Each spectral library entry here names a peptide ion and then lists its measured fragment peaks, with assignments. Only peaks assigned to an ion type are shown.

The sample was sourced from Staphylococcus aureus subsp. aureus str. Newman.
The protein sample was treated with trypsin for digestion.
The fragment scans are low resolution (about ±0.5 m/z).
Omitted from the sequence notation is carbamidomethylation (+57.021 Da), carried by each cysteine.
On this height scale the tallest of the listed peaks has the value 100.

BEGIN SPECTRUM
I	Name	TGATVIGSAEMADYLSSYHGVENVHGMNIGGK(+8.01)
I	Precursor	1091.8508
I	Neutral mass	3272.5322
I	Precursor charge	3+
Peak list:
525.35: 5 b6-H2O
543.42: 3 b6
669.49: 2 b8-H2O
740.36: 3 b9-H2O
897.74: 3 y17 2+
1194.40: 11 y22 2+
1258.94: 23 y23 2+
1294.50: 14 y24 2+
1338.06: 18 y25 2+
1366.54: 100 y26 2+
1367.25: 54 b14
1423.11: 64 y27 2+
1472.55: 12 y28 2+
END SPECTRUM
Chance of being right: 99%